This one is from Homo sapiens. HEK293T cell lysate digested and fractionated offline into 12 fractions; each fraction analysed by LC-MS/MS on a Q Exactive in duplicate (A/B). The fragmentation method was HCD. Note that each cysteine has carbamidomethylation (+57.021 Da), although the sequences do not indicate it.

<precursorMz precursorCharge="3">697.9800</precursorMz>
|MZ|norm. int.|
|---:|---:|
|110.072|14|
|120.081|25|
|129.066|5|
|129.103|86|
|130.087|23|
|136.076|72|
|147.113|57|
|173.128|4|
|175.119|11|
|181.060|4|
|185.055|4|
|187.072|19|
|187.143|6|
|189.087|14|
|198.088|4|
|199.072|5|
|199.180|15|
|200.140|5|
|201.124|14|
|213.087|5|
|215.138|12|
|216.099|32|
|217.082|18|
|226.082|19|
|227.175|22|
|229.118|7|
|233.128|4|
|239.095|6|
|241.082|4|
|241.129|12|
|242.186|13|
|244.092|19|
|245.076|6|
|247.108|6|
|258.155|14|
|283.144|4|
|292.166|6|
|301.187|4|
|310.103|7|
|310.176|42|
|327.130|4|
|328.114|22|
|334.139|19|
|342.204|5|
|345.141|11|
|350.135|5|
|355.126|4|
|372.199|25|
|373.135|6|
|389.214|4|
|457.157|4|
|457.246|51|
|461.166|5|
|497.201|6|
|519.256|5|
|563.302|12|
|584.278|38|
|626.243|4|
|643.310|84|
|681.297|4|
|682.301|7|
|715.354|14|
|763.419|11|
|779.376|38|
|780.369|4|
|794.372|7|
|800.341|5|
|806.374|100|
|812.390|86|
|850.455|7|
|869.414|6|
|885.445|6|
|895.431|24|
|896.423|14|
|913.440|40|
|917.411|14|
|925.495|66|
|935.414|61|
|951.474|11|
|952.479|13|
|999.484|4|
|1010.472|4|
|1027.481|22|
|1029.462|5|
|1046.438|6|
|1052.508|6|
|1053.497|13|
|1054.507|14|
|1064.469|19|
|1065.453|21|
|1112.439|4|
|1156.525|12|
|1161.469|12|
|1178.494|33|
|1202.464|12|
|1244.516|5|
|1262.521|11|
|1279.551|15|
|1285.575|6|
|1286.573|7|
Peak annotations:
- 120.081: imm. F
- 129.103: y1-H2O
- 130.087: y1-NH3
- 136.076: imm. Y
- 147.113: y1
- 187.072: int. GE
- 187.143: int. IT-CO
- 198.088: int. TN-H2O
- 201.124: int. DI-CO
- 213.087: int. PD
- 215.138: int. IT
- 216.099: int. TN
- 226.082: int. NE-H2O
- 229.118: int. DI
- 241.129: b2-NH3
- 244.092: int. NE
- 258.155: b2
- 292.166: y2-H2O
- 310.176: y2
- 327.130: int. NPD
- 328.114: int. PDD
- 334.139: int. GEF
- 345.141: int. TNE
- 350.135: int. EYG
- 355.126: int. NEE-H2O
- 372.199: b3
- 373.135: int. NEE
- 457.246: y3
- 497.201: int. YGEF
- 584.278: b5
- 643.310: y5
- 681.297: b6-H2O
- 682.301: b6-H2O+i
- 794.372: b7-H2O
- 806.374: y6
- 812.390: b7
- 885.445: a8
- 895.431: b8-H2O
- 913.440: b8
- 935.414: y7
- 999.484: a9
- 1027.481: b9
- 1046.438: y8-H2O
- 1064.469: y8
- 1156.525: b10
- 1161.469: y9-NH3
- 1178.494: y9
- 1262.521: y10-NH3
- 1279.551: y10
- 1285.575: b11
- 1286.573: b11+i
Top hit: TRNPDDITNEEYGEFYK via the M+1 peak, 90%
PTMs: none; Elemental formula: C91H131N23O34; Calculated monoisotopic mass: 2089.9229 Da; Matched intensity: 71%; Bonds covered: 12 of 16; Protein match: Heat shock protein HSP 90-alpha (HSP90AA1, P07900); Protein positions: 298-314; Organism: Homo sapiens; Measured neutral mass: 2090.918 Da (M+1 peak); Order not shown by the fragments: T1-R2, P4-D5, D6-I7, G13-E14